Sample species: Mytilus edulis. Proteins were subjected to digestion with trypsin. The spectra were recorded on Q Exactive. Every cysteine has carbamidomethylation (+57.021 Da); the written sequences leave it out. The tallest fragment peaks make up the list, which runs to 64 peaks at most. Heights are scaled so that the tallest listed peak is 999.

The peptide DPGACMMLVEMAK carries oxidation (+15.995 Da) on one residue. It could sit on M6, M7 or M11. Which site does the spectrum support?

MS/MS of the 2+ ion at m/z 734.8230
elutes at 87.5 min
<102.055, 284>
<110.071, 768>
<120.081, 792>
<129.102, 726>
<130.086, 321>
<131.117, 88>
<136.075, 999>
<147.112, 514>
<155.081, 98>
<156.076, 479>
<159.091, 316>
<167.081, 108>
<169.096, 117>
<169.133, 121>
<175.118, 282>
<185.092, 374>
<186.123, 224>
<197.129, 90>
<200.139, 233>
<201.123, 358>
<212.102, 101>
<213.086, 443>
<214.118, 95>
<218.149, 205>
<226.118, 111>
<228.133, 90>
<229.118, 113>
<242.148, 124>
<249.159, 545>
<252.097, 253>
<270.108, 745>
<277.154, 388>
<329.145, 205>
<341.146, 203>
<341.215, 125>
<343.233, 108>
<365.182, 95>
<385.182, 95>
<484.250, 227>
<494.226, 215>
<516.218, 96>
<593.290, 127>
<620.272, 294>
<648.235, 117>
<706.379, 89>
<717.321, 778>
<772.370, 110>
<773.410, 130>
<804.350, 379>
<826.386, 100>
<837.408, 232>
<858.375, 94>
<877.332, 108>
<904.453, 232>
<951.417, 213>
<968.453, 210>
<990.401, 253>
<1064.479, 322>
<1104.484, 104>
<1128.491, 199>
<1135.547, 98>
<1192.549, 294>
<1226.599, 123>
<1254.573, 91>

M11 fits y(3)+ at 365.182, y(4)+ at 494.226 and y(5)+ at 593.290; the alternative, M7, fails to. Ion evidence (y(4)+ at 494.226, y(5)+ at 593.290 and y(7)+ at 837.408) fits M11, not M6. M11 carries the modification: DPGACMMLVEM[+15.9949]AK.

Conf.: 0.90
Peak assignments: 102.055 immonium E, 129.102 y(1)-H2O+, 130.086 y(1)-NH3+, 147.112 y(1)+, 185.092 a(2)+, 200.139 y(2)-H2O+, 201.123 y(2)-NH3+, 213.086 b(2)+, 218.149 y(2)+, 226.118 int(PGA), 252.097 b(3)-H2O+, 270.108 b(3)+, 341.146 b(4)+, 365.182 y(3)+, 494.226 y(4)+, 593.290 y(5)+, 620.272 y(11)-NH3++, 706.379 y(6)+, 837.408 y(7)+, 951.417 y(8)-NH3+, 968.453 y(8)+, 1128.491 y(9)+, 1192.549 y(11)-CH4SO+